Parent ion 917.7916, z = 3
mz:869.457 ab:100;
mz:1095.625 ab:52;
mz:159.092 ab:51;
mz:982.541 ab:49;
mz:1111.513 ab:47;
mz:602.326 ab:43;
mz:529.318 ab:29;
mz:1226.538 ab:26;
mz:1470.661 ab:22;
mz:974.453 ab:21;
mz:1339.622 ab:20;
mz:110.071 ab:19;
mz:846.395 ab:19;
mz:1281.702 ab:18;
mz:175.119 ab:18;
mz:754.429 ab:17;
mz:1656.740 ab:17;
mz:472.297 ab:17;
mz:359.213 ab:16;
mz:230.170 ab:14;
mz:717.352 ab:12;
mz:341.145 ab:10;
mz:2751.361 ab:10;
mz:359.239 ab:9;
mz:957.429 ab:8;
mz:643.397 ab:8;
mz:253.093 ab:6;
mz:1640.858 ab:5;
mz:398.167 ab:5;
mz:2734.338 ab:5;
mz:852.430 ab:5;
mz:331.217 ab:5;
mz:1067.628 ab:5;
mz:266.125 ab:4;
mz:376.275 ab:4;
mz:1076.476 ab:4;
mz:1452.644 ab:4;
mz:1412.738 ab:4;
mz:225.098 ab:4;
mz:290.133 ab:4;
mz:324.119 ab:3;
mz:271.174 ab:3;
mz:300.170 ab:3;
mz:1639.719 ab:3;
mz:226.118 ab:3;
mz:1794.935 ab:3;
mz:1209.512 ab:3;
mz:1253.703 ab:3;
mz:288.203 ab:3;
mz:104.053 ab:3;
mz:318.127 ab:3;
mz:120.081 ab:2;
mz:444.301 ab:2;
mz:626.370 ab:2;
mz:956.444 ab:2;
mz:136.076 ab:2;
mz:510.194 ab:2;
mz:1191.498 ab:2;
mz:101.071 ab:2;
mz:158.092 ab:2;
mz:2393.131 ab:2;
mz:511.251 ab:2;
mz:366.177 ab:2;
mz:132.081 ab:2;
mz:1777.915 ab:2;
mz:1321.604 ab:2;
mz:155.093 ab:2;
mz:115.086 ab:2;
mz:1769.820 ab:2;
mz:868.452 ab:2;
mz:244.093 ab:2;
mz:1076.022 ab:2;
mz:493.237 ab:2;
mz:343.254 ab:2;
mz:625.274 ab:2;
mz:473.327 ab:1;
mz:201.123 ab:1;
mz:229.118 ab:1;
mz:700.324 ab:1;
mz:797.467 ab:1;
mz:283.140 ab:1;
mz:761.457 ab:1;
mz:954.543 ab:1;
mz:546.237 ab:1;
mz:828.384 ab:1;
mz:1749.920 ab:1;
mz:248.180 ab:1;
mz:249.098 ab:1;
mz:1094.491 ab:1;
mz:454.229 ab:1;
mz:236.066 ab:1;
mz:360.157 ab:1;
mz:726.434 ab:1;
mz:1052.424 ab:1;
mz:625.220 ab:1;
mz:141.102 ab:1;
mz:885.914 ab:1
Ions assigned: y1 at 175.119, y2 at 288.203, y3 at 359.239, y6 at 602.326, y7 at 717.352, y8 at 846.395, y9 at 974.453, y10 at 1111.513, y11 at 1226.538, y12 at 1339.622, y13 at 1470.661, y14 at 1656.740, y15 at 1769.820, b1 at 359.213, b2 at 472.297, b3 at 529.318, b4 at 626.370, b5 at 754.429, b6 at 869.457, b7 at 982.541, b8 at 1095.625, b9 at 1281.702, b10 at 1412.738, b12 at 1640.858, b13 at 1777.915, b19 at 2393.131, y1-NH3 at 158.092, y2-NH3 at 271.174, y7-NH3 at 700.324, y8-H2O at 828.384, y9-H2O at 956.444, y9-NH3 at 957.429, y10-NH3 at 1094.491, y11-NH3 at 1209.512, y12-H2O at 1321.604, y13-H2O at 1452.644, y14-NH3 at 1639.719, b6-NH3 at 852.430, a1 at 331.217, a2 at 444.301, a5 at 726.434, a7 at 954.543, a8 at 1067.628, a9 at 1253.703, a13 at 1749.920, precursor at 2751.361, internal DL-CO at 201.123, internal DH-CO at 225.098, internal PQ at 226.118, internal DL at 229.118, internal QD at 244.093, internal DH at 253.093, internal HQ at 266.125, internal GPQ at 283.140, internal WM-CO at 290.133, internal LW at 300.170, internal WM at 318.127, internal PQD at 341.145, internal MLD at 360.157, internal LDH at 366.177, internal GPQD at 398.167, internal PQDL at 454.229, internal DHQE at 510.194, internal WMLD at 546.237, imm Q at 101.071, imm M at 104.053, imm H at 110.071, imm W at 159.092, tag ion at 230.170
Proposed sequence: (tmt)-ELGPQDLLWMLDHQEDGGEALR, 99%
Calculated mass: 2750.3537 Da
Explained intensity: 93%
Cleavages seen: 19 of 21
Source protein: L-fucose kinase (FCSK, Q8N0W3)
Location: 499-520
Protein's organism: Homo sapiens
Order not shown by the fragments: G17-E19

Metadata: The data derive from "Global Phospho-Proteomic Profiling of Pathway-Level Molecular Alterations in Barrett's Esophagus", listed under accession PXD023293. The sample analysed here came from Homo sapiens. Experimental condition: material: esophageal biopsy; multiplexed: Barrett's esophagus, paired adjacent normal and non-Barrett's control biopsies. The digesting enzyme was trypsin. The instrument was Q Exactive HF-X. Fragment peaks have been charge-reduced to 1+ wherever their charge could be determined.